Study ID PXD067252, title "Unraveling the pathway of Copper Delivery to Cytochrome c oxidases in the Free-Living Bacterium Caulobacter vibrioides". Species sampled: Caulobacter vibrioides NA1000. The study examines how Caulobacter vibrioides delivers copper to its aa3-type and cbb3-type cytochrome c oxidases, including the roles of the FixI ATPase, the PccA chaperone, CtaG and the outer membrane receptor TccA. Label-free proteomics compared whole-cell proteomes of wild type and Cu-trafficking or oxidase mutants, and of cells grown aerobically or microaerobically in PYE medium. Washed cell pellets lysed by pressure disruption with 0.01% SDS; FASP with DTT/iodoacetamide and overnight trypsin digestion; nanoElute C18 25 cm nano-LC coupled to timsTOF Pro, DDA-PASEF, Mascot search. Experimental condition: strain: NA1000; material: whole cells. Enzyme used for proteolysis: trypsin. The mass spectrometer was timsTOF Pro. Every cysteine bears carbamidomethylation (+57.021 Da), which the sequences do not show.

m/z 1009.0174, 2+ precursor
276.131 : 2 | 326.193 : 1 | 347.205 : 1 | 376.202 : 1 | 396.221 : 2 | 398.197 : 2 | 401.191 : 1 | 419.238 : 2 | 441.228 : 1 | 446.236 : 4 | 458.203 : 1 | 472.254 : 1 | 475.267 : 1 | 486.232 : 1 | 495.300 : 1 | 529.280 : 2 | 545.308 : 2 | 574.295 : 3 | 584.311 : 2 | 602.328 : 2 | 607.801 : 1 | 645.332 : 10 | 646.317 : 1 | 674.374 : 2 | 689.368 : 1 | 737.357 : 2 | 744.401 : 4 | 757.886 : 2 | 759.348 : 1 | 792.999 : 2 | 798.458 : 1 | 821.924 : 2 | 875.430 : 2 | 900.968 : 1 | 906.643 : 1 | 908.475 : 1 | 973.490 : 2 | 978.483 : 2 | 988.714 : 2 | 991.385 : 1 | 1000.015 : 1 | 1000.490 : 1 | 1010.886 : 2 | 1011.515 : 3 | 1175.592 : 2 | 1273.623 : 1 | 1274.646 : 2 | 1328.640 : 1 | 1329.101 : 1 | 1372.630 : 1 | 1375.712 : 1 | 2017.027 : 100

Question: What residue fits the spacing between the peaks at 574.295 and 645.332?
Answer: Observed difference: 71.037. Matching residue: alanine (A). Residue mass: 71.037.

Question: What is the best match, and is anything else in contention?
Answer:
1) AFGVQAAVVNSVHYQGVDR	confident

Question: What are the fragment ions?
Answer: 2017.03 p+, 645.33 b7+, 744.40 b8+, 446.24 y4+, 574.30 b6+, 737.36 y6+, 973.49 y8+, 757.89 y14++, 821.92 y15++, 276.13 b3+, 1000.02 p-H2O++, 486.23 b5-NH3+, 1273.62 y11+, 1000.49 p-NH3++

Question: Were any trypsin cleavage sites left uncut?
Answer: Count: 0.

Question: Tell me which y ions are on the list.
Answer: y4, y6, y8, y11, y14 and y15.

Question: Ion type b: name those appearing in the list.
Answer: b3, b6, b7 and b8.

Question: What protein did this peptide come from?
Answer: Glutamine amidotransferase, class I (CCNA_03234, A0A0H3CCN4), residues 168 to 186.